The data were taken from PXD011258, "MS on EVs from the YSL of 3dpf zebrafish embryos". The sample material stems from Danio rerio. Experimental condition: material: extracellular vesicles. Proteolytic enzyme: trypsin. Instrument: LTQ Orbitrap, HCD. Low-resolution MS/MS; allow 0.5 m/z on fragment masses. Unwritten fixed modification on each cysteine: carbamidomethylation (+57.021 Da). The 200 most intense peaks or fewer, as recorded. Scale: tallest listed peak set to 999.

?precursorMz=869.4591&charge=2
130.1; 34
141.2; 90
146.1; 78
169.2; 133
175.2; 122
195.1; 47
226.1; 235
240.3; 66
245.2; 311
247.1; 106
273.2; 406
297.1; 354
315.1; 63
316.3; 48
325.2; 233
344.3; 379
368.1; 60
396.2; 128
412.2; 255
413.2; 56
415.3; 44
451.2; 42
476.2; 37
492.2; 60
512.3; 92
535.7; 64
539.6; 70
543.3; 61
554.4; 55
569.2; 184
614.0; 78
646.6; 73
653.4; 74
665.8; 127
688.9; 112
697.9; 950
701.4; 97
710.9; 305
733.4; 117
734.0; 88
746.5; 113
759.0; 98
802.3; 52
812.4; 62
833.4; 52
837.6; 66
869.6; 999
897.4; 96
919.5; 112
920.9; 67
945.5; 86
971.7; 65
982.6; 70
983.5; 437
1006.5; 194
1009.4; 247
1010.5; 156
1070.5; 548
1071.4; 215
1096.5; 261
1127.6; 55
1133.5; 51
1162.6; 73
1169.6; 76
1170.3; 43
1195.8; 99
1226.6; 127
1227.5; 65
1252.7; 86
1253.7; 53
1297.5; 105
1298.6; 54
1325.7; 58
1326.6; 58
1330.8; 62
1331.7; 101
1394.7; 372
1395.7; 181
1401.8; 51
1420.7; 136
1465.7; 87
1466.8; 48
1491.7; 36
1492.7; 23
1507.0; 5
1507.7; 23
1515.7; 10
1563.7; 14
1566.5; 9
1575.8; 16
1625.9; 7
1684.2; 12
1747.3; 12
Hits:
#1 [+26.0157]-VFAPAGVSPTVM[+15.9949]NLHR (confidence 0.80)
#2 [+26.0157]-VFAPAGVSP[+15.9949]TVMNLHR (confidence 0.05)
#3 something else (confidence 0.15)
Localization is not certain.
Annotated peaks under the best match:
175.2 y1
245.2 a2
273.2 b2
344.3 b3
492.2 y8(2+)
512.3 b5
535.7 y9(2+)
569.2 b6
614.0 y11(2+)
688.9 y13-H2O(2+)
697.9 y13(2+)
733.4 y14(2+)
983.5 y8
1070.5 y9
1071.4 y9 M+1
1169.6 y10
1226.6 y11
1227.5 y11 M+1
1297.5 y12
1298.6 y12 M+1
1394.7 y13
1395.7 y13 M+1
1465.7 y14
1466.8 y14 M+1
1563.7 b15